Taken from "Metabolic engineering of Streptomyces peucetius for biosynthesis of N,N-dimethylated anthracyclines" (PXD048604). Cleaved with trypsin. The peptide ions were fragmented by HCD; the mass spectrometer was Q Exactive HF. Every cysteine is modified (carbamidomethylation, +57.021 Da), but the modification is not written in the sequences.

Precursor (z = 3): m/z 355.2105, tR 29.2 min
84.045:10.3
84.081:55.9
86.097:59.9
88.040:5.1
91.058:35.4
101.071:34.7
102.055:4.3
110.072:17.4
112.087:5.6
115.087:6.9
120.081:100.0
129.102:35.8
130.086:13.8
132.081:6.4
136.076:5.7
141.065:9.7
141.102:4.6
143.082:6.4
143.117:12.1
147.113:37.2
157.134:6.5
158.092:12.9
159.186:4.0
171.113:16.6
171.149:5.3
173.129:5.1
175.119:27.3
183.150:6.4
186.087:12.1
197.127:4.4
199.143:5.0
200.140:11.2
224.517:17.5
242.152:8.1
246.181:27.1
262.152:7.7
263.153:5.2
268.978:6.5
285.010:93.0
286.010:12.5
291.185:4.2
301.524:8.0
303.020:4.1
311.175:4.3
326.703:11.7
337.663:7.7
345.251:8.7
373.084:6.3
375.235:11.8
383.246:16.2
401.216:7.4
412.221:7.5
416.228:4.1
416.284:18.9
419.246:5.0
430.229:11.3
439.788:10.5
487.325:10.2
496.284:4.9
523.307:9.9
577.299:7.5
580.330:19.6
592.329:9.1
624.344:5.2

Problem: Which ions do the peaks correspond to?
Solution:
147.113: y1 +K
246.181: y2 +V
345.251: y3 +V
173.129: y3++
416.284: y4 +A
487.325: y5 +A
200.140: b2 +KA
430.229: b4 +TE
577.299: b5 +F
129.102: y1-H2O
130.086: y1-NH3
412.221: b4-H2O
401.216: b8-NH3++
242.152: internal AAV
84.045: imm(E-H2O)
84.081: imm(K-NH3)
102.055: imm(E)
120.081: imm(F)

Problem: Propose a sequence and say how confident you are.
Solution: KATEFAAVVK (0.99)

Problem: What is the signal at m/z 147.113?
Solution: Identity of m/z 147.113: y1 - the last residue (K), charge 1+.

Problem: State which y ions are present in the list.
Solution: y1, y2, y3, y4 and y5.